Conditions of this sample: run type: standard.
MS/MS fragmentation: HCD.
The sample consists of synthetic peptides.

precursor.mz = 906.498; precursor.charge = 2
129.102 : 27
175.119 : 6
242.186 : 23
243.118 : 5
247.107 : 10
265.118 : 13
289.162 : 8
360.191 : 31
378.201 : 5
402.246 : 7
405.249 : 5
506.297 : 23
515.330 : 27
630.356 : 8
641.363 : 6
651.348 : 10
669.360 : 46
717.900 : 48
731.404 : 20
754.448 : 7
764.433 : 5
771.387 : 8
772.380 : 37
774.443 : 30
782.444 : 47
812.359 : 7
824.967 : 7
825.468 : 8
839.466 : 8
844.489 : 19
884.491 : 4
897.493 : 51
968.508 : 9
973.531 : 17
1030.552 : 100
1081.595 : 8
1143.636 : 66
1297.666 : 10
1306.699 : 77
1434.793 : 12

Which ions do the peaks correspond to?
175.119 y1 | 289.162 y2 | 402.246 y3 | 515.330 y4 | 630.356 y5 | 731.404 y6 | 844.489 y7 | 973.531 y8 | 1030.552 y9 | 1143.636 y10 | 1306.699 y11 | 1434.793 y12 | 717.900 y12^2+ | 774.443 y13^2+ | 824.967 y14^2+ | 265.118 b2 | 378.201 b3 | 506.297 b4 | 669.360 b5 | 782.444 b6 | 839.466 b7 | 968.508 b8 | 1081.595 b9 | 1297.666 b11 | 247.107 b2-H2O | 360.191 b3-H2O | 651.348 b5-H2O | 764.433 b6-H2O | 641.363 a5 | 754.448 a6 | 897.493 prec-H2O^2+ | 242.186 int(IK) | 405.249 int(IKY) | 825.468 y14^2+ M+1

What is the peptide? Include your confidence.
YTIKYIGELTDLLNR, near certain, 99%

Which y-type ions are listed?
y1, y2, y3, y4, y5, y6, y7, y8, y9, y10, y11, y12, y13 and y14.